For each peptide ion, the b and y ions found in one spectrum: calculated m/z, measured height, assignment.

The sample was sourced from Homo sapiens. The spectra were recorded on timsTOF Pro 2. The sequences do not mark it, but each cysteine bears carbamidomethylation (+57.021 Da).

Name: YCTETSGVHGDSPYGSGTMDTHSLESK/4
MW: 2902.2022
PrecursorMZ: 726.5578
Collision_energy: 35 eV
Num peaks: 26
324.1013 56 b2
401.2087 69 y7^2+
476.2715 67 y4
524.2424 72 y9^2+
554.1915 100 b4
563.3035 44 y5
574.7662 70 y10^2+
603.2770 71 y11^2+
675.3037 57 y13^2+
696.2803 74 b13^2+
700.3624 57 y6
742.2712 39 b6
777.8119 62 b14^2+
801.4101 67 y7
848.8778 46 y16^2+
878.3494 23 b17^2+
898.3611 8 b8
916.4371 58 y8
1003.4315 69 y19^2+
1047.4775 60 y9
1052.9657 26 y20^2+
1081.4764 44 y21^2+
1148.5253 27 y10
1175.5162 15 y23^2+
1205.5466 31 y11
1294.5005 31 b12

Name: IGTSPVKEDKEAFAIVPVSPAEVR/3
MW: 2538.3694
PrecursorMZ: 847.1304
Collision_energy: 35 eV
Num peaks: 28
272.1605 21 b3
274.1874 37 y2
403.2299 23 y3
427.7402 28 y8^2+
456.2453 31 b5
477.2744 39 y9^2+
555.3137 27 b6
571.3198 21 y5
592.8115 27 b11^2+
628.3301 16 b12^2+
658.3519 15 y6
701.8643 25 b13^2+
737.3828 41 b14^2+
757.4203 23 y7
793.9249 53 b15^2+
812.4512 12 b8
843.4590 58 b16^2+
854.4730 100 y8
891.9855 28 b17^2+
941.5197 7 b18^2+
953.5414 26 y9
985.0356 26 b19^2+
1033.5620 16 b20^2+
1066.6255 5 y10
1091.0994 17 y20^2+
1134.6154 23 y21^2+
1137.6626 15 y11
1184.6157 10 b11

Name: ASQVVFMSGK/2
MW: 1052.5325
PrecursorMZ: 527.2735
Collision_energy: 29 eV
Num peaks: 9
287.1350 19 b3
291.1663 24 y3
386.2034 31 b4
422.2068 10 y4
485.2718 12 b5
569.2752 30 y5
668.3436 100 y6
767.4120 62 y7
895.4706 9 y8

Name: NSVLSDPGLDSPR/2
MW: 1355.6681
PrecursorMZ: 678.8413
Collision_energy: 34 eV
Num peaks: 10
301.1506 47 b3
359.2037 24 y3
414.2347 25 b4
616.2937 21 b6
644.3362 25 y6
741.3890 100 y7
856.4159 26 y8
943.4479 83 y9
1056.5320 33 y10
1155.6005 27 y11

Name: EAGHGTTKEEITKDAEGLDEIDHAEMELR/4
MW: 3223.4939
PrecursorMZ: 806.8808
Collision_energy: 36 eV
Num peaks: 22
288.2030 38 y2
395.1674 48 b4
443.2160 64 y7^2+
500.7295 49 y8^2+
520.7358 47 b10^2+
621.7928 41 y10^2+
654.2842 29 b7
677.3287 37 y5
691.8492 55 b13^2+
748.3658 27 y6
749.3626 51 b14^2+
828.8803 23 y14^2+
849.4025 54 b16^2+
885.4247 27 y7
911.4218 23 b9
921.9124 100 y16^2+
991.9687 59 b19^2+
1000.4517 14 y8
1036.4836 62 y18^2+
1040.4644 13 b10
1113.5358 35 y9
1170.5455 46 b22^2+